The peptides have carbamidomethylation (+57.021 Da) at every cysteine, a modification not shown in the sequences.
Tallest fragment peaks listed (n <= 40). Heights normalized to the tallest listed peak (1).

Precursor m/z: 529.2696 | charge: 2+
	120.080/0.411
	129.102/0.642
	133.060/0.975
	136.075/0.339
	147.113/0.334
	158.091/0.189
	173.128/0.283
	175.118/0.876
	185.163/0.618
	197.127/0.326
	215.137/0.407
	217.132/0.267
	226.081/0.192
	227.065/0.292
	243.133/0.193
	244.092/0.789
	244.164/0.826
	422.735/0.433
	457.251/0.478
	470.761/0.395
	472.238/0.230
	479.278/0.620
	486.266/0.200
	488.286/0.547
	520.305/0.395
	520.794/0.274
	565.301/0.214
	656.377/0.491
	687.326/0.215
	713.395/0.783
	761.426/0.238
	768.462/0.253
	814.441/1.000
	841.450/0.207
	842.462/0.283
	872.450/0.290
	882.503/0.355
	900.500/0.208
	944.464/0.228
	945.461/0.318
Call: DQTGPAPFPK
Certainty: almost certain
Modifications: none | Chemical formula: C48H72N12O15 | Monoisotopic mass: 1056.5240 Da | Precursor error: +0.6 ppm | Source protein: Zinc finger protein sdc-1 (sdc-1, P24349) | Location: 105-114 | Protein's organism: Caenorhabditis elegans | Measured neutral mass: 1056.525 Da
Ions assigned: 120.080 (imm. F); 129.102 (y(1)-H2O+); 147.113 (y(1)+); 226.081 (b(2)-H2O+); 227.065 (b(2)-NH3+); 244.092 (b(2)+); 244.164 (y(2)+); 488.286 (y(4)+); 656.377 (y(6)+); 713.395 (y(7)+); 814.441 (y(8)+)

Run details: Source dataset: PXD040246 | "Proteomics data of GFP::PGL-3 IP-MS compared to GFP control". Source organism: Caenorhabditis elegans. Sample conditions: material: embryos; treatment: heat stress (26 °C); extract: GFP-Trap immunoprecipitation. Proteins were digested with trypsin. Spectra from Orbitrap Exploris 480, fragmentation method HCD.